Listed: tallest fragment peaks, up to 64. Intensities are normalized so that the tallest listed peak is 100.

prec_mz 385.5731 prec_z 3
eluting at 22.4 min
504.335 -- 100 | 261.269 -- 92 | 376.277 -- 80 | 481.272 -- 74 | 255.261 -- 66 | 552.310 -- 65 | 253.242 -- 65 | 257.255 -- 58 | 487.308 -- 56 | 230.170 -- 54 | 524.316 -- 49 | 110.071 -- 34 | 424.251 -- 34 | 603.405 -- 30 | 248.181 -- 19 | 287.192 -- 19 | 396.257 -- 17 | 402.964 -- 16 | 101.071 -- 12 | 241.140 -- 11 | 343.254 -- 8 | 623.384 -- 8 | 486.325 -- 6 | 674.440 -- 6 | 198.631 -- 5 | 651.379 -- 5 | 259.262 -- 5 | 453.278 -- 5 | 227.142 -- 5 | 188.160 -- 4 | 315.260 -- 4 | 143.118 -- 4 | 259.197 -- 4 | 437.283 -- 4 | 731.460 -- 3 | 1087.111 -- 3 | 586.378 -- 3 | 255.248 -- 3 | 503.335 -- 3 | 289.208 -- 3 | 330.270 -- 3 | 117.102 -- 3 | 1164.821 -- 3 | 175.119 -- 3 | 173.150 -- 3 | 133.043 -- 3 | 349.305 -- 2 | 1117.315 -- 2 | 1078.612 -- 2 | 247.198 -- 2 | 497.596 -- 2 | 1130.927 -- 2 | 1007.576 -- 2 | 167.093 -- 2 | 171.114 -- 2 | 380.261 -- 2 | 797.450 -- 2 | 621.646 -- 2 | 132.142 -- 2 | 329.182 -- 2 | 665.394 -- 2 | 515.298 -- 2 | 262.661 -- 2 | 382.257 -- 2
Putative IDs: {"(+229.16)-GHGAVQK(+229.16)": "high, 99%"}
Monoisotopic mass: 1153.6973 Da; Share of listed intensity explained: 62%; Taxon: Mytilus galloprovincialis
Assignments:
mz,ion
101.071,immonium Q
110.071,immonium H
143.118,int. AV-CO
171.114,int. AV
230.170,whole tag
241.140,b3++
259.197,a1
287.192,b1
376.277,y1
396.257,a2
424.251,b2
453.278,a3
481.272,b3
486.325,y2-H2O
487.308,y2-NH3
504.335,y2
524.316,a4
552.310,b4
586.378,y3-NH3
603.405,y3
623.384,a5
651.379,b5
674.440,y4
731.460,y5

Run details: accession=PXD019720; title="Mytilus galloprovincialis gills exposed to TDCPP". Material from Mytilus galloprovincialis was analysed. Recorded for this sample: run type: fraction series; material: gills; mixed conditions: control, solvent control (acetone) and TDCPP 10 µg/L at 7 and 28 days; extract: high pH reversed-phase peptide fraction; fraction: fraction 5. Digestion: trypsin. Instrument used: LTQ Orbitrap Elite.